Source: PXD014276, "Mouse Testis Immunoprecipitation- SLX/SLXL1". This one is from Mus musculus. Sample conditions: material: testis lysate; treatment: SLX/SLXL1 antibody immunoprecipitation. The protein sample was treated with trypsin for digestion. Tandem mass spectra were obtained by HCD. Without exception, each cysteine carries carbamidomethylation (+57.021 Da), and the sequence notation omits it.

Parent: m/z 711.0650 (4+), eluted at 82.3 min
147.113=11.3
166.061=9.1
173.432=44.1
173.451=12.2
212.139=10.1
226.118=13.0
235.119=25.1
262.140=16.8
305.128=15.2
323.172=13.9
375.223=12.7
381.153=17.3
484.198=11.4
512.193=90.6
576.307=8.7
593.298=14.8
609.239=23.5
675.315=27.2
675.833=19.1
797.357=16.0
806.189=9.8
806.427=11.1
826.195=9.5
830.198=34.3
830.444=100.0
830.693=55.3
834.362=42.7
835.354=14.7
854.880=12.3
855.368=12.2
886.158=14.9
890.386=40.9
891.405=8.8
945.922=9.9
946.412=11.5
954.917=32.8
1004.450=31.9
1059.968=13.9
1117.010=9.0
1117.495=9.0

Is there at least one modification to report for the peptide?
Negative.

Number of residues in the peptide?
Residue count: 24.

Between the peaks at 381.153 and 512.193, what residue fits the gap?
With a residue mass of 131.040, methionine (M) matches the gap of 131.040.

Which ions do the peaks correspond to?
y1 147.113, y2 262.140, y3 375.223, y5 593.298, y11(2+) 675.315, y13(2+) 797.357, y14(2+) 854.880, y15(2+) 890.386, y16(2+) 954.917, y17(2+) 1004.450, y19(2+) 1117.010, b3 381.153, b4 512.193, b5 609.239, b5(2+) 305.128, b7 834.362, y16-H2O(2+) 945.922, y16-NH3(2+) 946.412, y18-NH3(2+) 1059.968, a4 484.198, internal PQ 226.118, internal PPQ 323.172

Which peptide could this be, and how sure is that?
HENMPPQVEADEDIRDEQDSMLDK, probability 99%

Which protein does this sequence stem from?
Predicted gene 6121 (Gm6121, L7MUF1), residues 41 to 64.

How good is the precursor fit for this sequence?
Theoretical m/z 711.0630; mass error +2.8 ppm.

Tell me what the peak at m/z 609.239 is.
The annotation at m/z 609.239 is b5, which stands for the first 5 residues (HENMP), charge 1+.